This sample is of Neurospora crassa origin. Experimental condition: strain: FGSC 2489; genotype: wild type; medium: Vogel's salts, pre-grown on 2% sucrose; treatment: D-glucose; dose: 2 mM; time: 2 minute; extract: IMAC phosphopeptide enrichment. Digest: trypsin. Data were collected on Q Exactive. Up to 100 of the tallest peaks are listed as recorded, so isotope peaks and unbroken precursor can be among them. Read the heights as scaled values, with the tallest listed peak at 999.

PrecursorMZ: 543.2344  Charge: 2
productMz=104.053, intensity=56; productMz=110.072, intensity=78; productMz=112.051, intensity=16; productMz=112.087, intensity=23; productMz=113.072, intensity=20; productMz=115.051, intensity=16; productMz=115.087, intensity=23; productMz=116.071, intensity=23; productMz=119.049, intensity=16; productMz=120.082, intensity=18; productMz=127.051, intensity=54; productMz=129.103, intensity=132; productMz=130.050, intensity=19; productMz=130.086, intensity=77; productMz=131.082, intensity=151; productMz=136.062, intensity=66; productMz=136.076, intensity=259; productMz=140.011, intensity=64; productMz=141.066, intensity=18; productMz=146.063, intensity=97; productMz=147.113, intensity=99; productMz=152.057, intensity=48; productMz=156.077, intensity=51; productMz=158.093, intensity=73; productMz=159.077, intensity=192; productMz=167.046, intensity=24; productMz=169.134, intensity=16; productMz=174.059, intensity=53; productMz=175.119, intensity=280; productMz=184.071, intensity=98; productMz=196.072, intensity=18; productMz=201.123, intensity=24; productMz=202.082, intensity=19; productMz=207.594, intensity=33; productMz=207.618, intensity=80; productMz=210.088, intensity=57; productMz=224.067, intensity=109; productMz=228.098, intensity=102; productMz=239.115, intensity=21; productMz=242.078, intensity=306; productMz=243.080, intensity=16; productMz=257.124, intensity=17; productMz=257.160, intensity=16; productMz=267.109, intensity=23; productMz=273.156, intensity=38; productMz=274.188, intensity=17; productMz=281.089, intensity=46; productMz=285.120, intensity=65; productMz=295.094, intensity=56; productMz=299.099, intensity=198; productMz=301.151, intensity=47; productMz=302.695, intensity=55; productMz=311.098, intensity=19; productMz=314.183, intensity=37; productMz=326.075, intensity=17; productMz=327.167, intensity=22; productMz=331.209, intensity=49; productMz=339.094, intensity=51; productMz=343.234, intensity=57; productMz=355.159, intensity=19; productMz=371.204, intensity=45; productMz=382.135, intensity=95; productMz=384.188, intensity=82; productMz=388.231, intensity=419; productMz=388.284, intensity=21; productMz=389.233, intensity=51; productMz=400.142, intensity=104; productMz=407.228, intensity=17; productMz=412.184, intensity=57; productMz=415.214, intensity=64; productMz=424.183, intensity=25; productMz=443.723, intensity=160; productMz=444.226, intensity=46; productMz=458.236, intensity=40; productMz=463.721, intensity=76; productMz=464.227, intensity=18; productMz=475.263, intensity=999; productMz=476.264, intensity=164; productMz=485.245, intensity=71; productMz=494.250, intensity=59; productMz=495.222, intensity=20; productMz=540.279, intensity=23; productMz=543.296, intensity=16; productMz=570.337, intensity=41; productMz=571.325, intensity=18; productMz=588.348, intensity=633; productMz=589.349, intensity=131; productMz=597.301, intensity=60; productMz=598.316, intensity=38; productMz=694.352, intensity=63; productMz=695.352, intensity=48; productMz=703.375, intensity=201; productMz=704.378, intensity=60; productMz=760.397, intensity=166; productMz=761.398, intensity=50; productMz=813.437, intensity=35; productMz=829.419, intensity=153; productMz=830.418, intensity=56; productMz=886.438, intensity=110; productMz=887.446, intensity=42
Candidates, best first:
1. TGS[Phospho]GDLSGGVR (confident, 99%)
Modifications: phosphorylation on S3
Elemental formula: C39H69N14O20P
Theoretical neutral mass: 1084.4550 Da
Error: -0.7 ppm
Cleavages seen: 9 of 10
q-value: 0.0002
Species: Neurospora crassa
Observed mass: 1084.454 Da
Matched peaks:
112.087  Imm-R-NH3
115.051  internal GG
131.082  a(2)
141.066  b(2)-H2O
158.093  y(1)-NH3
159.077  b(2)
175.119  y(1)
184.071  internal SGG-H2O
201.123  internal LS
202.082  internal SGG
228.098  b(3)-H3PO4
257.160  y(2)-NH3
274.188  y(2)
285.120  b(4)-H3PO4
301.151  internal SGGV
314.183  y(3)-NH3
326.075  b(3)
331.209  y(3)
371.204  y(4)-NH3
388.231  y(4)
389.233  y(4) isotope
415.214  y(9)-H3PO4²⁺
443.723  y(10)-H3PO4²⁺
444.226  y(10)-H3PO4²⁺ isotope
458.236  y(5)-NH3
475.263  y(5)
476.264  y(5) isotope
494.250  precursor-H3PO4²⁺
570.337  y(6)-H2O
571.325  y(6)-NH3
588.348  y(6)
589.349  y(6) isotope
703.375  y(7)
704.378  y(7) isotope
760.397  y(8)
761.398  y(8) isotope
829.419  y(9)-H3PO4
830.418  y(9)-H3PO4 isotope
886.438  y(10)-H3PO4
887.446  y(10)-H3PO4 isotope